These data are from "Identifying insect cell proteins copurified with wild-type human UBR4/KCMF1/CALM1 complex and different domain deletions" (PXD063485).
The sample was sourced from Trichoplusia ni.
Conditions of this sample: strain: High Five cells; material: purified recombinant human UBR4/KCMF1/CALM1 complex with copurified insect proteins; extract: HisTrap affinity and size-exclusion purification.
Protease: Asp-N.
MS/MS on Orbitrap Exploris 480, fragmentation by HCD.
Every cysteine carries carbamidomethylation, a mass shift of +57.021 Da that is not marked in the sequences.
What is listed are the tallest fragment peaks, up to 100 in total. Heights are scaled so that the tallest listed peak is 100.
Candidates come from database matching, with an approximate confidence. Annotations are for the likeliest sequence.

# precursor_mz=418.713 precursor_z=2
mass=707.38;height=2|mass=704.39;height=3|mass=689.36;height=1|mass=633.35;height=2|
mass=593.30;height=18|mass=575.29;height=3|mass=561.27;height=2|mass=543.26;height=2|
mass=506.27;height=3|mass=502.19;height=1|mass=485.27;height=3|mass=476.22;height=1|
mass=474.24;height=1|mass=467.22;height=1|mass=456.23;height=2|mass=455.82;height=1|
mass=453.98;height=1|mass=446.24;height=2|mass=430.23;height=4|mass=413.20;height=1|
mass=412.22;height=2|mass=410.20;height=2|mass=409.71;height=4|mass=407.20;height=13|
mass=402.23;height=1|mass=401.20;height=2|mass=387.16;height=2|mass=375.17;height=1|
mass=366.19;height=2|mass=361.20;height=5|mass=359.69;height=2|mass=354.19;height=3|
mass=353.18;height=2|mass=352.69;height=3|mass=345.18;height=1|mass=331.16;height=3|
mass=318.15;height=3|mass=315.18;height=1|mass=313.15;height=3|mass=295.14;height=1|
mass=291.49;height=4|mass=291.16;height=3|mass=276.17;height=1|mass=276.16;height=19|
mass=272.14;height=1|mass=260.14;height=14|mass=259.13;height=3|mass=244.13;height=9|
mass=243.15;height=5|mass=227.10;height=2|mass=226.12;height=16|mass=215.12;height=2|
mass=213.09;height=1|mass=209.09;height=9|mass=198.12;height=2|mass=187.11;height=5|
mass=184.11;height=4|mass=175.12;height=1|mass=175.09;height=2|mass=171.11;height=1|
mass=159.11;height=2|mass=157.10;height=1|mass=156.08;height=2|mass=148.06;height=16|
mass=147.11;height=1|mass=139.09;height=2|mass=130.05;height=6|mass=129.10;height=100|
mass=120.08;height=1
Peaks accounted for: y(1) = 148.06; y(2) = 276.16; y(3) = 407.20; y(4) = 506.27; y(5) = 593.30; y(6)²⁺ = 361.20; b(2) = 244.13; b(3) = 331.16; b(4) = 430.23; b(5) = 561.27; b(6) = 689.36; b(6)²⁺ = 345.18; y(1)-H2O = 130.05; y(2)-NH3 = 259.13; y(5)-H2O = 575.29; y(6)-NH3²⁺ = 352.69; b(2)-H2O = 226.12; b(2)-NH3 = 227.10; b(3)-H2O = 313.15; b(4)-H2O = 412.22; b(4)-NH3 = 413.20; b(5)-H2O = 543.26; b(5)-H2O²⁺ = 272.14; a(4) = 402.23; precursor-H2O²⁺ = 409.71; precursor-NH3²⁺ = 410.20; int. SV-CO = 159.11; int. SV = 187.11; int. MK = 260.14; int. SVM = 318.15; int. KSVM = 446.24
Best match: DKSVMKE (secure)
Mods: none; Elemental formula: C34H61N9O13S; Theoretical neutral mass: 835.4110 Da; Matched intensity: 49%; Cleavages seen: 6 of 6; Precursor neutral mass: 835.411 Da